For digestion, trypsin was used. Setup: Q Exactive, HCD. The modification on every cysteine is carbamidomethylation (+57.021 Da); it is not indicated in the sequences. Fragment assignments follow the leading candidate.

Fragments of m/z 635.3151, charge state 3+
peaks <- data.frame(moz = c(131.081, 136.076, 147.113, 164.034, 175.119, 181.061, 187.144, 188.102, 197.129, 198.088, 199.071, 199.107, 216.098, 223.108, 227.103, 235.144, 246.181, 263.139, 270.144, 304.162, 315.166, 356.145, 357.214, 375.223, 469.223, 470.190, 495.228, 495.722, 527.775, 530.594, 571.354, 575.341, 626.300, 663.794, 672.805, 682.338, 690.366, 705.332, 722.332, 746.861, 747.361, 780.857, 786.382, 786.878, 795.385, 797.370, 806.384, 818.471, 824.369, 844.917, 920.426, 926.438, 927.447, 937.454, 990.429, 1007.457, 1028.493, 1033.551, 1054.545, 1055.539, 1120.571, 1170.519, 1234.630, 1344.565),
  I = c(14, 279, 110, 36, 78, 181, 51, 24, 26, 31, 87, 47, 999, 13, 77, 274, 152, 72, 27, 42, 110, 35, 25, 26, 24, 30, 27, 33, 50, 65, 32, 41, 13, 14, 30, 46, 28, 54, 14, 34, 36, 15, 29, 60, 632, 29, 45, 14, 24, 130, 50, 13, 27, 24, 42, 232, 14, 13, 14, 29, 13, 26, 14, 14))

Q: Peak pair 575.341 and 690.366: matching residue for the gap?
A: Observed difference: 115.025. Matching residue: aspartate (D). Residue mass: 115.027.

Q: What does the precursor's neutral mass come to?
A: 1902.923 Da [(m/z − 1.00728) × 3].

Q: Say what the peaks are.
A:
  147.11 y1 +K
  246.18 y2 +V
  375.22 y3 +E
  575.34 y5 +TV
  690.37 y6 +D
  1033.55 y9 +TNK
  1234.63 y11 +NS
  682.34 y12++ +E
  746.86 y13++ +E
  795.39 y14++ +P
  530.59 y14+++
  844.92 y15++ +V
  216.10 b2 +SQ
  315.17 b3 +V
  357.21 y3-H2O
  786.38 y14-H2O++
  786.88 y14-NH3++
  198.09 b2-H2O
  199.07 b2-NH3
  188.10 a2
  197.13 internal VP
  199.11 internal PE-CO
  227.10 internal PE
  356.15 internal PEE
  470.19 internal PEEN
  747.36 y13++ iso1

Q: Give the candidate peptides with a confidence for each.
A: SQVPEENSTNKDTVEVK
Assignment confidence: 0.99
Probably mixed in: VYSNTCQLER [z=2] - y1 175.12, b2 263.14, y2 304.16, y5 705.33, y6 806.38, y7 920.43, y8 1007.46, y9 1170.52